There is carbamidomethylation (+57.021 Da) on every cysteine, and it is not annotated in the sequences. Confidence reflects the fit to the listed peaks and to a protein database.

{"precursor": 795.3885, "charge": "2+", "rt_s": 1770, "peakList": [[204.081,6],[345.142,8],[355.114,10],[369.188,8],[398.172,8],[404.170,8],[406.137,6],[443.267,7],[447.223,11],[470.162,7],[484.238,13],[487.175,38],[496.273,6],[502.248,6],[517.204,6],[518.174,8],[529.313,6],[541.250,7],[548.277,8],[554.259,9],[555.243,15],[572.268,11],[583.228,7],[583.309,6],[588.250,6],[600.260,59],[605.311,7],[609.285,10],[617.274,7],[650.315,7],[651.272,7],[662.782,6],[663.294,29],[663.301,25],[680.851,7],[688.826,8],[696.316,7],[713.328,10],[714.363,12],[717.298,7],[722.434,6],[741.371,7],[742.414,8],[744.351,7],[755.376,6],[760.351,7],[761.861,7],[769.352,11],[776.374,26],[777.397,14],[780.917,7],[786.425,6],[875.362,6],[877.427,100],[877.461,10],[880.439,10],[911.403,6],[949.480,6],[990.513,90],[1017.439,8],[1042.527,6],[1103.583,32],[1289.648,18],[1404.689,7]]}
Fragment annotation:
447.223  y4
548.277  y5
663.294  y6
776.374  y7
877.427  y8
990.513  y9
1103.583  y10
1289.648  y12
1404.689  y13
487.175  b5
600.260  b6
583.228  b6-17
696.316  b7-17
572.268  a6
Possible identities:
- NADGELITIDTADNK, 99%
Chemical formula: C65H108N18O28
Precursor mass error: +2.8 ppm
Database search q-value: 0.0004
Protein: Uncharacterized protein YncE (yncE, Q8X9X2)
Residues: 203-217
Measured neutral mass: 1588.762 Da
Cleavage: one end was not made by the enzyme
Stretches of unproven order: N1-A2, G4-E5, A12-K15

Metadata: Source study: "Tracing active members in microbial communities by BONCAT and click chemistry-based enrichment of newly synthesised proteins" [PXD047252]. Species in the dataset: Saccharomyces cerevisiae and Escherichia coli str. K-12 substr. W3110. Sample conditions: extract: newly synthesised protein eluate (amino acid-blocked streptavidin beads). Protease: trypsin. Measurements were performed with Bruker Daltonics timsTOF series as the instrument.